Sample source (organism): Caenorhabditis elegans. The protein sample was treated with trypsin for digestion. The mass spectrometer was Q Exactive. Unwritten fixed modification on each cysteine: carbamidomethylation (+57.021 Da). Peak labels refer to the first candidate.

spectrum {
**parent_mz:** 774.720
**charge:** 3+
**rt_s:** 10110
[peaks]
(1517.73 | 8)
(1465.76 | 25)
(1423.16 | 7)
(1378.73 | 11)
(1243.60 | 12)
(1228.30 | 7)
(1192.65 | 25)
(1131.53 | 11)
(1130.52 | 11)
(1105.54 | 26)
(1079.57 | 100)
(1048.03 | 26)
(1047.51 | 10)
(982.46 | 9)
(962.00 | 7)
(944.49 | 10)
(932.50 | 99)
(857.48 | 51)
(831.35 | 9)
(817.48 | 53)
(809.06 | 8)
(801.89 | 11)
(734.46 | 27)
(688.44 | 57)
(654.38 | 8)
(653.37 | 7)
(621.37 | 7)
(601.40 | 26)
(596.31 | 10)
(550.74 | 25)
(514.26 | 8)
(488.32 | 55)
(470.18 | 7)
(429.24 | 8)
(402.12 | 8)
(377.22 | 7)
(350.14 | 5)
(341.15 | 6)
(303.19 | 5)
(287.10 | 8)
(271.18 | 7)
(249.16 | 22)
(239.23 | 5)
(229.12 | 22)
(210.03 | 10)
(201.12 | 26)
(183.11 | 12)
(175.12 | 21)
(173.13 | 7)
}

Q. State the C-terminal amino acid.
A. Arginine, R.

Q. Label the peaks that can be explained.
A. 175.12 y1, 488.32 y4, 601.40 y5, 688.44 y6, 817.48 y7, 932.50 y8, 1079.57 y9, 1192.65 y10, 1378.73 y11, 1465.76 y12, 962.00 y16++, 1047.51 y18++, 229.12 b2, 1130.52 b10, 1243.60 b11, 271.18 y2-NH3, 201.12 a2, 287.10 DGN internal, 402.12 DGND internal, 1131.53 b10 13C

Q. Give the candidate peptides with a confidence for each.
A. IDGNDVDKSWLFDESLSLLR
Chance of being right: 90%

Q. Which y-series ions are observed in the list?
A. y1, y4, y5, y6, y7, y8, y9, y10, y11, y12, y16 and y18.

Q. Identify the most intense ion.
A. Identity of m/z 1079.57: y9 - the last 9 residues (FDESLSLLR), charge 1+.

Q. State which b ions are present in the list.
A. b2, b10 and b11.

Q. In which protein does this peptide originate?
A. Hemicentin (him-4, G5EG33), residues 1773 to 1792.